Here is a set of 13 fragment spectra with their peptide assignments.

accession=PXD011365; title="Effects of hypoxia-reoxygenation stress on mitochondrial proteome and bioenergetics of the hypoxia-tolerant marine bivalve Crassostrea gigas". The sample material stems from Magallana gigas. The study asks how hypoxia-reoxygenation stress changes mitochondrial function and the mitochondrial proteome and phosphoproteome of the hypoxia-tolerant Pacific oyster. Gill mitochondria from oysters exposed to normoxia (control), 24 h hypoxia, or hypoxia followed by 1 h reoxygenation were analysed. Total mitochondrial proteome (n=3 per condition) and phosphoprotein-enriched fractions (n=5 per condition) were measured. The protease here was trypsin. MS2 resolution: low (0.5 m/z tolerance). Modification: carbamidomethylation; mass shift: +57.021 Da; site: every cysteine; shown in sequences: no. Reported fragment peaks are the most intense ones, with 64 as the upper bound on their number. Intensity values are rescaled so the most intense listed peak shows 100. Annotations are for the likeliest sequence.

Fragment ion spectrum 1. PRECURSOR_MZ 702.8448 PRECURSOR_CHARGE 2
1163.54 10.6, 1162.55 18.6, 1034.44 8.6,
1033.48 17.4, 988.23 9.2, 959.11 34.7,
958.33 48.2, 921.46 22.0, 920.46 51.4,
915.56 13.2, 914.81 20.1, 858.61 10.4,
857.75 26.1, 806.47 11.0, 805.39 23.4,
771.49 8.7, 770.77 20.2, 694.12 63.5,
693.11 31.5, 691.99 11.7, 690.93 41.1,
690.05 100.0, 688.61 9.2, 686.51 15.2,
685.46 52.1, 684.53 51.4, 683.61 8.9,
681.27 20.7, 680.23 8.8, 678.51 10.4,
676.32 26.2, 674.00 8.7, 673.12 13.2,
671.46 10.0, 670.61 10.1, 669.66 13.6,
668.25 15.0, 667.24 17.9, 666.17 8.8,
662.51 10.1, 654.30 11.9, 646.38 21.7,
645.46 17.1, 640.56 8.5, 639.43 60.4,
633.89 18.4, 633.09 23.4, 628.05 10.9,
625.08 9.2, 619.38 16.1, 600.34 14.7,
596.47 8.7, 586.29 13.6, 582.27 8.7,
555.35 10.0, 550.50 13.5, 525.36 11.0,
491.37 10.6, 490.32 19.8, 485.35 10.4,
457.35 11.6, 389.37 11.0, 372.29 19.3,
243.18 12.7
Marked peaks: 389.37 (y3 +NQK), 490.32 (y4 +T), 619.38 (y5 +E), 805.39 (y7 +VS), 920.46 (y8 +D), 1033.48 (y9 +I), 1162.55 (y10 +E), 646.38 (y11^2+ +E), 243.18 (b2 +LE), 485.35 (b4 +EI), 600.34 (b5 +D), 915.56 (b8 +VSE), 582.27 (b5-H2O), 681.27 (b6-H2O), 457.35 (a4), 372.29 (b3 or y3-NH3), 694.12 (p-H2O^2+), 806.47 (y7 isotope), 921.46 (y8 isotope), 1034.44 (y9 isotope), 1163.54 (y10 isotope)
Best match: LEEIDVSETNQK
How sure: high, 99%
Formula: C58H97N15O25; Explained intensity: 32%; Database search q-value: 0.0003; Observed mass: 1403.675 Da; Order not fixed by the main ion series: V6-S7, N10-K12

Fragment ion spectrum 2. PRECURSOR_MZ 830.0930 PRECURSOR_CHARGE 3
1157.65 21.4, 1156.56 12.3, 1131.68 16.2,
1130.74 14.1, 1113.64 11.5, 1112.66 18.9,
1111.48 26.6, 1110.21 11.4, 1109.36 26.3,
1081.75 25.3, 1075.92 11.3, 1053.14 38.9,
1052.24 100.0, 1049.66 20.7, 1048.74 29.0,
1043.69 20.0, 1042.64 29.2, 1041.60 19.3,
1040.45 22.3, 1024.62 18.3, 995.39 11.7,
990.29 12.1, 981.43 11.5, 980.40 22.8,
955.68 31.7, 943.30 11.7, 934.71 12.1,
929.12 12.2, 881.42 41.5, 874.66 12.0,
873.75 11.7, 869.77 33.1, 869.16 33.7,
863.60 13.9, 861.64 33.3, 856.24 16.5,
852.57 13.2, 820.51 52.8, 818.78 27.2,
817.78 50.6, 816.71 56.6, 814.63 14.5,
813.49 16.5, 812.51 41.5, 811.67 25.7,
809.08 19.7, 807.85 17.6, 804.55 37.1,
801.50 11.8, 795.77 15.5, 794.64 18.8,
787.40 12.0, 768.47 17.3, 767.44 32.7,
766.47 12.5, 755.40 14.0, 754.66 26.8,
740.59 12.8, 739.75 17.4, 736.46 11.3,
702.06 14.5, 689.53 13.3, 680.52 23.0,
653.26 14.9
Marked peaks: 767.44 (y6), 881.42 (y7 +N), 980.40 (y8 +V), 1111.48 (y9 +M), 869.77 (y16^2+), 689.53 (b14^2+), 804.55 (b16^2+ +MV), 861.64 (b17^2+ +N), 990.29 (b19^2+ +PC), 1157.65 (b22^2+ +TAY), 653.26 (b6 or y5-NH3), 768.47 (y6 isotope), 981.43 (y8 isotope), 1112.66 (y9 isotope)
Best match: KVPNDVPAISAATIMVNPCTAYR
How sure: high, 99%
Formula: C108H178N30O33S2; Explained intensity: 23%; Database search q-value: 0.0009; Observed mass: 2487.257 Da; Order not fixed by the main ion series: K1-P7, A8-I14, P18-C19, T20-Y22

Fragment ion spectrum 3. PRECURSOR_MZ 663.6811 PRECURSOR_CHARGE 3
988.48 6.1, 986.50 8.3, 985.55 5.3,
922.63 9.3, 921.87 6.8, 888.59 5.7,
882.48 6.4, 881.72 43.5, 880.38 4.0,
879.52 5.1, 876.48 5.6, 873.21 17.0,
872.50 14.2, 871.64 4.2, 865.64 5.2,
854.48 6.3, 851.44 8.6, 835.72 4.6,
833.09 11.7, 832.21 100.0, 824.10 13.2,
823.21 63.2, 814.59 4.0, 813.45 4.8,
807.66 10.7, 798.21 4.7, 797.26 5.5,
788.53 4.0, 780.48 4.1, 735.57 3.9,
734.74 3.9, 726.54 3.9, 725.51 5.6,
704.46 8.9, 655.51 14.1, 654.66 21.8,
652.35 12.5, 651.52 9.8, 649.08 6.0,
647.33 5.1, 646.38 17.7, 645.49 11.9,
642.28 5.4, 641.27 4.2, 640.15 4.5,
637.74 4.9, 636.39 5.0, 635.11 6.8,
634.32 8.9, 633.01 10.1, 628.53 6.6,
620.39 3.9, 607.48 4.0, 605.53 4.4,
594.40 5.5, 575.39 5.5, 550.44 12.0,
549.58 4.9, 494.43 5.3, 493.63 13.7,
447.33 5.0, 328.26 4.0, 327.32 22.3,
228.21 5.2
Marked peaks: 447.33 (y4), 575.39 (y5 +Q), 704.46 (y6 +E), 851.44 (y7 +F), 605.53 (y11^2+), 832.21 (y15^2+), 881.72 (y16^2+ +V), 228.21 (b2 +NL), 327.32 (b3 +V), 780.48 (b7), 879.52 (b8 +V), 807.66 (b15^2+), 871.64 (b16^2+ +Q), 823.21 (y15-H2O^2+), 872.50 (y16-H2O^2+), 634.32 (b12-H2O^2+)
Best match: NLVPENLVSATFEQAQTK
How sure: fairly high, 90%
Formula: C87H141N23O30; Explained intensity: 47%; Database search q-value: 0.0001; Observed mass: 1988.021 Da; Order not fixed by the main ion series: N1-L2, P4-L7, S9-T11, T17-K18

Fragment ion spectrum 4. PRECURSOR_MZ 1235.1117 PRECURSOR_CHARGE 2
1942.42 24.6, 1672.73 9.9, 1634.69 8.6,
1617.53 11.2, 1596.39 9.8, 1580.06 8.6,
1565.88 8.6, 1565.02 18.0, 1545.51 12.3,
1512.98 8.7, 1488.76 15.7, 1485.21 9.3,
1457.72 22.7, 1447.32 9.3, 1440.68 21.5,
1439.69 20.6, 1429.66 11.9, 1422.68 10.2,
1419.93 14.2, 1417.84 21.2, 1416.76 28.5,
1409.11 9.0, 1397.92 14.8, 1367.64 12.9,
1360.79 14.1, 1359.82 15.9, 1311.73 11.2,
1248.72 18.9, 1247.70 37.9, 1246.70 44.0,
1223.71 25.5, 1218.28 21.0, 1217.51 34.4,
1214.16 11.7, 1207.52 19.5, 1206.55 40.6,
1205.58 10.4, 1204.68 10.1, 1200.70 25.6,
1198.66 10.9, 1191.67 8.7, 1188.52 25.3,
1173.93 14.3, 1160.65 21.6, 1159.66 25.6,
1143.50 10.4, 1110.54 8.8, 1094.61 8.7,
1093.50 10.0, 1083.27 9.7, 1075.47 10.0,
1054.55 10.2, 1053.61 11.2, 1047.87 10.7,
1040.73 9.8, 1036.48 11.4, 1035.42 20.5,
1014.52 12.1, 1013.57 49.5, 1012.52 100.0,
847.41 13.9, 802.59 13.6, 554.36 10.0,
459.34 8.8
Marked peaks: 459.34 (y4), 802.59 (y7 +DLD), 1012.52 (y9 +PL), 1159.66 (y10 +F), 1246.70 (y11 +S), 1359.82 (y12 +I), 1416.76 (y13 +G), 1040.73 (y19^2+), 1053.61 (b9), 1110.54 (b10 +G), 1223.71 (b11 +I), 1457.72 (b13 +SF), 1035.42 (b9-H2O), 1093.50 (b10-NH3), 1205.58 (b11-H2O), 1206.55 (b11-NH3), 1439.69 (b13-H2O), 1440.68 (b13-NH3), 1429.66 (a13), 1013.57 (y9 isotope), 1094.61 (b10-NH3 isotope), 1160.65 (y10 isotope), 1207.52 (b11-NH3 isotope), 1247.70 (y11 isotope), 1360.79 (y12 isotope), 1417.84 (y13 isotope)
Best match: ELFTDADNFGISFPLDLDVNVK
How sure: fairly high, 90%
Formula: C113H169N25O37; Explained intensity: 55%; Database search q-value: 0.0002; Observed mass: 2468.209 Da; Order not fixed by the main ion series: E1-F3, T4-F9, P14-L15, D16-D18, V19-K22

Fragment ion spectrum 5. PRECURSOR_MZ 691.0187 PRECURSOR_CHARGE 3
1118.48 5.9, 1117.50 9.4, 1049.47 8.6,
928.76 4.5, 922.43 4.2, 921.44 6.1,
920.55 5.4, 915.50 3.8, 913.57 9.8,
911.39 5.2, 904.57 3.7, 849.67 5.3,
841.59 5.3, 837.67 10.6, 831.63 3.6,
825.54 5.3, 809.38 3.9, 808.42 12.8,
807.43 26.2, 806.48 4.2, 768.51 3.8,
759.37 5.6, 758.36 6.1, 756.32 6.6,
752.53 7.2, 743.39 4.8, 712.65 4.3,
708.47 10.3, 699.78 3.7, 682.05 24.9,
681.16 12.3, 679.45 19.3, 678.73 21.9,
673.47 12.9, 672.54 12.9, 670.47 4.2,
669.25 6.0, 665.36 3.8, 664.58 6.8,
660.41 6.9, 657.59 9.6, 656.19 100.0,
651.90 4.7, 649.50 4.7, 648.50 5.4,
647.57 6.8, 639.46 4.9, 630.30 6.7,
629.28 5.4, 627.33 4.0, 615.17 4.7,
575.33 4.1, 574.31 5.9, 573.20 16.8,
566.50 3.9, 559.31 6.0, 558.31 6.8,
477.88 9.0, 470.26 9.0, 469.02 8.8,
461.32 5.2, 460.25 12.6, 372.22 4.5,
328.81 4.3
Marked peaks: 460.25 (y4), 656.19 (y6 +PV), 743.39 (y7 +S), 477.88 (y9^2+ +PN), 660.41 (y12^2+ +YSD), 657.59 (y18^3+), 752.53 (b7), 915.50 (b8 +Y), 1117.50 (b10 +SD), 708.47 (b13^2+ +PNS), 806.48 (b15^2+ +PV), 461.32 (y4 isotope), 1118.48 (b10 isotope)
Best match: TISSHLIYSDPNSPVSPTR
How sure: high, 99%
Formula: C90H143N25O31; Explained intensity: 32%; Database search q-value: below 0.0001; Observed mass: 2070.034 Da; Order not fixed by the main ion series: I2-I7, S9-D10, P11-N12, P14-V15, S16-R19

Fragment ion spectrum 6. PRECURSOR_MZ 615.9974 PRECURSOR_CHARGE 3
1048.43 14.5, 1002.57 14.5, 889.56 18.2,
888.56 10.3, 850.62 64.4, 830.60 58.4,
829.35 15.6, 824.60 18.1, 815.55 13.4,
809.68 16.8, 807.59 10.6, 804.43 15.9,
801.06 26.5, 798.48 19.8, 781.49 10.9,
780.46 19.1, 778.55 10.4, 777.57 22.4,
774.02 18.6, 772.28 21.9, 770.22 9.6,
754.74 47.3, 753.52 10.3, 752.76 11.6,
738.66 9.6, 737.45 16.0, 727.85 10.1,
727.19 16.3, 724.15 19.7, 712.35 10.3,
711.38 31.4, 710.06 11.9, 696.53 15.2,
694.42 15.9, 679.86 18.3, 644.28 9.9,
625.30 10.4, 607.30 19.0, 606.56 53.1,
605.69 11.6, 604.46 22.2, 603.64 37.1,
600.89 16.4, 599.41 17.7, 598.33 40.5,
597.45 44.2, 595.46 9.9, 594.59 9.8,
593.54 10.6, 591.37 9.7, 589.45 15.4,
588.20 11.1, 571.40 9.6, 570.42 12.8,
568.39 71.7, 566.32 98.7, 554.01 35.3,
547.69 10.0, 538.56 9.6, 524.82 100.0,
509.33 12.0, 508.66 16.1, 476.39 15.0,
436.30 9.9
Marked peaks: 644.28 (y6), 804.43 (y7 +C), 476.39 (y8^2+ +F), 1048.43 (y9 +P), 524.82 (y9^2+), 568.39 (y10^2+ +S), 824.60 (y15^2+), 711.38 (b7), 798.48 (b8 +S), 801.06 (b15^2+), 850.62 (b16^2+ +V), 712.35 (b7 isotope)
Best match: VVENGVISPFCDLLGVK
How sure: fairly high, 90%
Formula: C83H136N20O25S; Explained intensity: 28%; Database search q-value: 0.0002; Observed mass: 1844.970 Da; Order not fixed by the main ion series: E3-I7, D12-G15

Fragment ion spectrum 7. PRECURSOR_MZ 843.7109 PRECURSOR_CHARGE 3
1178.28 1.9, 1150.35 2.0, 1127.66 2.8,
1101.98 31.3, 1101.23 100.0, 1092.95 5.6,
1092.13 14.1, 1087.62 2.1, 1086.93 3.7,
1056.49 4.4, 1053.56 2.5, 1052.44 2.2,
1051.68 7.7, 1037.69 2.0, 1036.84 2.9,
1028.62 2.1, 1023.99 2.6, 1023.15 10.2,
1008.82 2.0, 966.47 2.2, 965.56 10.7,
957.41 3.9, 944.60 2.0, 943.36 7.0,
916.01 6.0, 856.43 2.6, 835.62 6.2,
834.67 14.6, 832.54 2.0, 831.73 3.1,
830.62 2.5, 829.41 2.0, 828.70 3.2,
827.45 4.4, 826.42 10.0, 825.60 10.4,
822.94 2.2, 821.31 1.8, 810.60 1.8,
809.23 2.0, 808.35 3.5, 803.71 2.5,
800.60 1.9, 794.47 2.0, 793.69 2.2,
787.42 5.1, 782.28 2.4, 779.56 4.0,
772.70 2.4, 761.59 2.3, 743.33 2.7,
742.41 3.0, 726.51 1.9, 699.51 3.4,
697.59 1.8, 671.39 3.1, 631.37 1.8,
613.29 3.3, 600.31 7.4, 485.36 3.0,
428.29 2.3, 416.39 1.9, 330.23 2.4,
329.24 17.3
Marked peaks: 329.24 (y3 +PGR), 428.29 (y4 +V), 485.36 (y5 +G), 600.31 (y6 +D), 957.41 (y9 +EEV), 1028.62 (y10 +A), 613.29 (b5), 742.41 (b6 +E), 916.01 (b15^2+), 965.56 (b16^2+ +V), 1023.15 (b17^2+ +D), 1051.68 (b18^2+ +G), 1101.23 (b19^2+ +V), 1092.13 (b19-H2O^2+)
Best match: KQQEVEEDQEEEAEEVDGVPGR
How sure: high, 99%
Formula: C102H161N29O46; Explained intensity: 49%; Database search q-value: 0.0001; Observed mass: 2528.111 Da; Order not fixed by the main ion series: K1-V5, E7-E12, P20-R22

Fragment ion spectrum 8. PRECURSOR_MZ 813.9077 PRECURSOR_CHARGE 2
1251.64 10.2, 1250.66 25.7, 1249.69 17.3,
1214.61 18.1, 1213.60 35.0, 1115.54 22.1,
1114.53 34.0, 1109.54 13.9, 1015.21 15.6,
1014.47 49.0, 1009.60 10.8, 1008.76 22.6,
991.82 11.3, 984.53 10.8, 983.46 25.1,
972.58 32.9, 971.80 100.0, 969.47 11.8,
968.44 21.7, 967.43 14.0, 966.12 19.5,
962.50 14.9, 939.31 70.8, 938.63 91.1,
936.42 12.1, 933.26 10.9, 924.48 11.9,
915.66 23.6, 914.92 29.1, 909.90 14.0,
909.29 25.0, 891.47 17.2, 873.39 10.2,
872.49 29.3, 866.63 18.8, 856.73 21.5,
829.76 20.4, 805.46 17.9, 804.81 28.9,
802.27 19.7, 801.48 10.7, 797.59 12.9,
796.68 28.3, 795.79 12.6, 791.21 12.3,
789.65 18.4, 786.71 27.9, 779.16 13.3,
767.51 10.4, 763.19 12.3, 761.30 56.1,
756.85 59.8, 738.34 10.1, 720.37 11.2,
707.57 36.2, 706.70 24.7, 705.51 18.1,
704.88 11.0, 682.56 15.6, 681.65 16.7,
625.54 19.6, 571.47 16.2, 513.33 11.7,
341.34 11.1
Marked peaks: 983.46 (y8), 1114.53 (y9 +M), 1213.60 (y10 +V), 513.33 (b5), 1250.66 (b11), 804.81 (p-H2O^2+), 984.53 (y8 isotope), 1115.54 (y9 isotope), 1214.61 (y10 isotope), 1251.64 (b11 isotope)
Best match: VTNVVMNYTEVETK
How sure: fairly high, 90%
Formula: C70H115N17O25S; Explained intensity: 15%; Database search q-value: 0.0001; Observed mass: 1625.801 Da; Order not fixed by the main ion series: V1-V4, N7-V11, E12-K14

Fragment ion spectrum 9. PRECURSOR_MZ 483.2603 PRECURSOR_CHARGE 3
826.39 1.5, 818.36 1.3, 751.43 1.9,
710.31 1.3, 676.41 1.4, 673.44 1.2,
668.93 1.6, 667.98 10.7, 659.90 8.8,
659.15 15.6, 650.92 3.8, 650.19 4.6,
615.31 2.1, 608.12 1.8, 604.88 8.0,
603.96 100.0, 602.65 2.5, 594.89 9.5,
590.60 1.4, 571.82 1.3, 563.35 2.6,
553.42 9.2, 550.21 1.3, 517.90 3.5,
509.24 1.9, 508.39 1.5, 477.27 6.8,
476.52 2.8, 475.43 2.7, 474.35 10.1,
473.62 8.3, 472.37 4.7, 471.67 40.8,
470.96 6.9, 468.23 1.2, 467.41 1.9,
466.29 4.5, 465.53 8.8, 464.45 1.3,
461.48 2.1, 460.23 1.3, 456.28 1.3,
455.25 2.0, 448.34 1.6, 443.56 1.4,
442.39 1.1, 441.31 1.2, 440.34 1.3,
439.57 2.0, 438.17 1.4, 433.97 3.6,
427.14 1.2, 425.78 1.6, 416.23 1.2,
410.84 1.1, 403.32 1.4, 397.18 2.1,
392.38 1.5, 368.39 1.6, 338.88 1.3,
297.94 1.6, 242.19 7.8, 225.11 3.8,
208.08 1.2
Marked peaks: 563.35 (y5), 517.90 (y9^2+), 553.42 (y10^2+ +A), 603.96 (y11^2+ +T), 667.98 (y12^2+ +Q), 242.19 (b2 +LQ), 594.89 (y11-H2O^2+), 225.11 (b2-NH3)
Best match: LQTATEKLEEASK
How sure: high, 99%
Formula: C61H106N16O24; Explained intensity: 42%; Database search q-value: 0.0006; Observed mass: 1446.759 Da; Order not fixed by the main ion series: T5-L8, E9-K13

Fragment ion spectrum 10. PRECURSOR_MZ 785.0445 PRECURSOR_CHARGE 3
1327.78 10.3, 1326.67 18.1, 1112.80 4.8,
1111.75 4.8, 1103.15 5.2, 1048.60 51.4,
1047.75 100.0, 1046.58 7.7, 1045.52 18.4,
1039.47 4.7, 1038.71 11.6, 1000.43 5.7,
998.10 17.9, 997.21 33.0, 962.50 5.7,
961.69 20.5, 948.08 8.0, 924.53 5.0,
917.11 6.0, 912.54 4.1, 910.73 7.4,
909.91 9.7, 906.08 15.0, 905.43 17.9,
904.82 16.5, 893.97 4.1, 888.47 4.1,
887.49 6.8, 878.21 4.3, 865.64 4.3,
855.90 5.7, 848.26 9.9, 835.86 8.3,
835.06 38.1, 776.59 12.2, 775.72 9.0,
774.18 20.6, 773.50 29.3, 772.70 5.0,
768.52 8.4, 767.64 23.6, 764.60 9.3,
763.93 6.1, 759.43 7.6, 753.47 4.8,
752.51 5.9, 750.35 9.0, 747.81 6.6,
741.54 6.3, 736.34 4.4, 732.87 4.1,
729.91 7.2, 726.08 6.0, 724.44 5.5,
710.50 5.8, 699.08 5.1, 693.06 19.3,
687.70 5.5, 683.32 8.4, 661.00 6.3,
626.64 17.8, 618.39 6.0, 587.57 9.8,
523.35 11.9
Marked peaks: 618.39 (y6), 1045.52 (y11), 523.35 (y11^2+), 587.57 (y12^2+ +K), 661.00 (y13^2+ +F), 848.26 (y16^2+ +NME), 905.43 (y17^2+ +N), 961.69 (y18^2+ +I), 997.21 (y19^2+ +A), 1111.75 (y21^2+ +QT), 773.50 (b7), 887.49 (b8-NH3), 1038.71 (b20-H2O^2+ or y20-H2O^2+), 1047.75 (y20^2+ or b20^2+), 888.47 (b8-NH3 isotope), 1046.58 (y11 isotope)
Best match: MQTAINNMEFKPGGTDTGEAIK
How sure: high, 99%
Formula: C99H161N27O35S2; Explained intensity: 38%; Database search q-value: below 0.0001; Observed mass: 2352.112 Da; Order not fixed by the main ion series: Q2-T3, M8-E9, P12-D16, T17-K22

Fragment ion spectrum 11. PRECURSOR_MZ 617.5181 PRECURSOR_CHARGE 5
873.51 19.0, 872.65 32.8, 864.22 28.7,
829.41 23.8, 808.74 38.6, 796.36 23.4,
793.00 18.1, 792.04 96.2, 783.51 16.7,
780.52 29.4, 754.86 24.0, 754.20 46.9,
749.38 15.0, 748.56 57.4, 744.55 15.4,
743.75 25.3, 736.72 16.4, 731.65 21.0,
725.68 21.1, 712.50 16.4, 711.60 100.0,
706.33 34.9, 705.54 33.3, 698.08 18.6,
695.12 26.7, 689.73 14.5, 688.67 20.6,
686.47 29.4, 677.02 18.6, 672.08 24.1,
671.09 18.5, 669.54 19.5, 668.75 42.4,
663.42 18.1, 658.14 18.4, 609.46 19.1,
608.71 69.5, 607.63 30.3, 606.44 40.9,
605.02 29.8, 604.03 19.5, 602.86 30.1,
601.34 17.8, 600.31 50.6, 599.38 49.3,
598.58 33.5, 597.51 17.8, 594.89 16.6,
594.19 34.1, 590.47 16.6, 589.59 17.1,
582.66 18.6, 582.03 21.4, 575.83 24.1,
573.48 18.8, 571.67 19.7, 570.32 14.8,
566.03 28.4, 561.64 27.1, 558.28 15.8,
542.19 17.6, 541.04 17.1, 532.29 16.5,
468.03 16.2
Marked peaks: 808.74 (y12^2+), 872.65 (y13^2+ +Q), 668.75 (y15^3+ +FL), 754.20 (y17^3+ +QQ), 792.04 (y18^3+ +L), 711.60 (y16^3+ or b6)
Best match: LKDQLLLQQFLQECDELRDWLHDK
How sure: fairly high, 90%
Formula: C137H215N37O42S; Explained intensity: 20%; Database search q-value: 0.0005; Observed mass: 3082.554 Da; Order not fixed by the main ion series: L1-L6, F10-L11, E13-K24

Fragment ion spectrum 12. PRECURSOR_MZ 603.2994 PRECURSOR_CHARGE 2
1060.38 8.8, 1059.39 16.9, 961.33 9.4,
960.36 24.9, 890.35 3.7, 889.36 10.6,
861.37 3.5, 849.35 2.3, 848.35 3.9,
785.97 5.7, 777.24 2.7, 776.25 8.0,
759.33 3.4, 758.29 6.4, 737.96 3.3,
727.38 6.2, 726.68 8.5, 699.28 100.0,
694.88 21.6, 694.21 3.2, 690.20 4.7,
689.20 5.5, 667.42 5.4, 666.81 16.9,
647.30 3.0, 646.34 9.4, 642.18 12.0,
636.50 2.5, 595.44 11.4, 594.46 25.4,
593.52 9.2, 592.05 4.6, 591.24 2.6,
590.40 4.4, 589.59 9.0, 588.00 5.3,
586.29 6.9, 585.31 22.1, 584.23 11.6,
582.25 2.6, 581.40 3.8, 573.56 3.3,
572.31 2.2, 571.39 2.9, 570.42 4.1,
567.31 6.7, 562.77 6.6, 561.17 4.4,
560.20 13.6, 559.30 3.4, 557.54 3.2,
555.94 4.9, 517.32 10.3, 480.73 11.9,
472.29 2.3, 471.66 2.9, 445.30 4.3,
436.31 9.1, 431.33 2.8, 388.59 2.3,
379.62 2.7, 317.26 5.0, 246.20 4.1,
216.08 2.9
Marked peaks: 246.20 (y2 +VK), 317.26 (y3 +A), 517.32 (y5 +SI), 646.34 (y6 +E), 560.20 (b5), 689.20 (b6 +E), 776.25 (b7 +S), 960.36 (b9 +IA), 480.73 (b9^2+), 1059.39 (b10 +V), 758.29 (b7-H2O), 861.37 (a8), 436.31 (y9-H2O^2+ or b8-H2O^2+), 889.36 (b8 or y9), 594.46 (p-H2O^2+), 561.17 (b5 isotope), 647.30 (y6 isotope), 777.24 (b7 isotope), 961.33 (b9 isotope), 1060.38 (b10 isotope)
Best match: RCAGDESIAVK
How sure: high, 99%
Formula: C48H84N16O18S; Explained intensity: 35%; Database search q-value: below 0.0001; Observed mass: 1204.584 Da; Order not fixed by the main ion series: R1-D5

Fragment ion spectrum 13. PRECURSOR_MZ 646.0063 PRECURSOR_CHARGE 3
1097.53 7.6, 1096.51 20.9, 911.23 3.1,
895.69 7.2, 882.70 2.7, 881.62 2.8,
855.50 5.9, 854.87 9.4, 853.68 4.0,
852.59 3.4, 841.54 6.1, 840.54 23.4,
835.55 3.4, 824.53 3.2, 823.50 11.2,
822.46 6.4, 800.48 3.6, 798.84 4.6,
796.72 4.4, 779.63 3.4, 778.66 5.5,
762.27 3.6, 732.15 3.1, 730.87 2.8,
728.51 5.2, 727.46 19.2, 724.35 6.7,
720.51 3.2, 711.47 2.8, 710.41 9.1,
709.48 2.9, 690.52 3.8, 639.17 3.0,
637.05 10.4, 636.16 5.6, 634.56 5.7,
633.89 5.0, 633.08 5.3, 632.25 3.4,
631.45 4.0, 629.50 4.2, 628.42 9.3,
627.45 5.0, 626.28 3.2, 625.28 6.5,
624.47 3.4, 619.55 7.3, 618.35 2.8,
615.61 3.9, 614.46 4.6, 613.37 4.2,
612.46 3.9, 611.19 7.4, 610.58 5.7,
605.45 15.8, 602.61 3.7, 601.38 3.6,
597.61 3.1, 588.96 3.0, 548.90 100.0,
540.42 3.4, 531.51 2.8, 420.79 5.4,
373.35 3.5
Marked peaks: 625.28 (y5), 724.35 (y6 +V), 1096.51 (y9 +PFQ), 548.90 (y9^2+), 605.45 (y10^2+ +I), 854.87 (y15^2+), 727.46 (b7), 840.54 (b8 +I), 710.41 (b7-NH3), 823.50 (b8-NH3), 626.28 (y5 isotope), 711.47 (b7-NH3 isotope), 728.51 (b7 isotope), 824.53 (b8-NH3 isotope), 841.54 (b8 isotope), 1097.53 (y9 isotope)
Best match: NLADSLIIPFQVEDYAK
How sure: high, 99%
Formula: C89H138N20O28; Explained intensity: 54%; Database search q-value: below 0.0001; Observed mass: 1934.997 Da; Order not fixed by the main ion series: N1-L2, A3-I7, P9-Q11, E13-K17